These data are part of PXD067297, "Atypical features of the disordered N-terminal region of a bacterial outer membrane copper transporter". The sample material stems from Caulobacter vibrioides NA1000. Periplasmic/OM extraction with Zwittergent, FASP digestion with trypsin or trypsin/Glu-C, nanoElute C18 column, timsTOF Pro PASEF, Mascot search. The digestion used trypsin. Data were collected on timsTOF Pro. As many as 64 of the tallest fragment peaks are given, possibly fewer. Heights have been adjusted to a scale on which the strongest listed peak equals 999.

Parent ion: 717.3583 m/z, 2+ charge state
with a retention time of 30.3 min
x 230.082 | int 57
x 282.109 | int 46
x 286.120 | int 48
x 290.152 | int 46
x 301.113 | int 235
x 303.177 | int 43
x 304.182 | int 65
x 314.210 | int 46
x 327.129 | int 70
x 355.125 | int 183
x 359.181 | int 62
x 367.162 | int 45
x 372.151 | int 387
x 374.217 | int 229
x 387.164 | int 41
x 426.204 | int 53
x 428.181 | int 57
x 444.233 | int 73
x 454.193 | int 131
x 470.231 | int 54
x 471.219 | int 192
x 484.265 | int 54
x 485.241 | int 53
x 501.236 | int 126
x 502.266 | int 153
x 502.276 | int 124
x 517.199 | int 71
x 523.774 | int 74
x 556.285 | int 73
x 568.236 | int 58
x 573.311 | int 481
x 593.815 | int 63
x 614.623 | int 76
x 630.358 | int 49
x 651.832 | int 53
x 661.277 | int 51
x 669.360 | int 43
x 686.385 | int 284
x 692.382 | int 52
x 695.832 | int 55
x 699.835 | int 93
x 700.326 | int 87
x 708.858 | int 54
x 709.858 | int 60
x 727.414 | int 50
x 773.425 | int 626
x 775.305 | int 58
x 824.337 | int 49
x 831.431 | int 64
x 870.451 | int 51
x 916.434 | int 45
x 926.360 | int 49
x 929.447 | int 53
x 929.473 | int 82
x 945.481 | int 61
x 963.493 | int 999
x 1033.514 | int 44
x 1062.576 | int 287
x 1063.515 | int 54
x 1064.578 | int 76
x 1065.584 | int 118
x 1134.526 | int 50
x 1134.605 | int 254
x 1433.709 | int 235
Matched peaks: 303.177 is y2 +QR; 374.217 is y3 +A; 502.276 is y4 +Q; 573.311 is y5 +A; 686.385 is y6 +I; 773.425 is y7 +S; 963.493 is y8 +W[Trp->Kynurenin]; 1062.576 is y9 +V; 301.113 is b3 +DNA; 372.151 is b4 +A; 471.219 is b5 +V; 484.265 is y4-H2O; 485.241 is y4-NH3; 556.285 is y5-NH3; 669.360 is y6-NH3; 945.481 is y8-H2O; 593.815 is y11-H2O²⁺; 355.125 is b4-NH3; 454.193 is b5-NH3; 708.858 is parent-NH3²⁺; 1433.709 is parent; 290.152 is VW[Trp->Kynurenin] internal
ID: DNAAVW[Trp->Kynurenin]SIAQAQR, 90%
PTMs: oxidation to kynurenine on W6
Formula: C60H96N20O21
Calculated mass: 1432.7059 Da
Mass error: -2.7 ppm
Share of listed intensity explained: 63%
Observed mass: 1432.702 Da
Residues whose order the peaks leave open: D1-A3, Q12-R13